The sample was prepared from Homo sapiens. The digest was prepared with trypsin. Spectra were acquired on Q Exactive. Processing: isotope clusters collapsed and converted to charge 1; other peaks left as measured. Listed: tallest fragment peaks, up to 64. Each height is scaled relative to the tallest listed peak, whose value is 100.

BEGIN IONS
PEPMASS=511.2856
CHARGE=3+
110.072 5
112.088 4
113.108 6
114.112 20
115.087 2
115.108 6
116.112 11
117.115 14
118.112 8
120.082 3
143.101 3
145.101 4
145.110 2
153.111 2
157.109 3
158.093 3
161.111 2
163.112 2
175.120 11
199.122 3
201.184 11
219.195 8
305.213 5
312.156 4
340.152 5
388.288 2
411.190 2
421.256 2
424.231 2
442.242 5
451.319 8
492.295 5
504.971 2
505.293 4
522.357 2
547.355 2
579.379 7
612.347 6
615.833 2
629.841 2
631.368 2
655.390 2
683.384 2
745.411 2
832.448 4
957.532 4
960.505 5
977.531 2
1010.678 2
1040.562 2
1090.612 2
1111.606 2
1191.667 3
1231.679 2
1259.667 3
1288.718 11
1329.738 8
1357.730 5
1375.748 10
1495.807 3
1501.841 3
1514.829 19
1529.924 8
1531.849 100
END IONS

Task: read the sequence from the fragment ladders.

Converting the precursor at m/z 511.2856 (3+) to neutral mass gives 1530.835 Da.

Start at 19.018 (water plus a proton) and follow the y series from the C-terminus:
y1 175.120: +156.102 = R
y3 421.256: +246.136 = a gap that fits F + V (order open)
y4 492.295: +71.039 = A
y 977.531: +485.236 = an unassigned stretch
y 1090.612: +113.081 = L/I
y 1191.667: +101.055 = T
y 1288.718: +97.051 = P
y 1375.748: +87.030 = S
From the last y ion to the whole peptide (MH+): 156.09 = R

b series from the N-terminal end, starting value H+ (1.007):
b 442.242: +441.235 = an unassigned stretch
b 612.347: +170.105 = a gap that fits A + V, or G + L/I (order open)
b 683.384: +71.037 = A
b 1040.562: +357.178 = an unassigned stretch
b 1111.606: +71.044 = A
b 1357.730: +246.124 = a gap that fits F + V (order open)
From the last b ion to the whole peptide (MH+ - H2O): 156.10 = R

b 612.347 plus y 977.531 differs from the neutral mass plus two protons by 57.03 = G

These singly charged ions give only part of the sequence: RSPTLGA<gap 357.178>A<gap 246.124>R. L stands for leucine or isoleucine, which have the same mass.

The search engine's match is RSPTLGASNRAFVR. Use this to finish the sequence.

357.178 Da is SNR, whose residues add up to 357.176.
246.124 Da is FV, whose residues add up to 246.137.
Calculated mass 1530.838 Da; observed 1530.835 Da.

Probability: 0.99
Ion assignments:
- 175.120: y1
- 421.256: y3
- 492.295: y4
- 977.531: y9
- 1090.612: y10
- 1191.667: y11
- 1288.718: y12
- 1375.748: y13
- 442.242: b4
- 612.347: b6
- 683.384: b7
- 1040.562: b10
- 1111.606: b11
- 629.841: b12(2+)
- 1357.730: b13
- 157.109: y1-18
- 158.093: y1-17
- 631.368: y5-17
- 745.411: y6-17
- 832.448: y7-17
- 960.505: y9-17
- 424.231: b4-18
- 655.390: a7
- 1329.738: a13
- 1531.849: precursor
- 112.088: imm R-17
- 120.082: imm F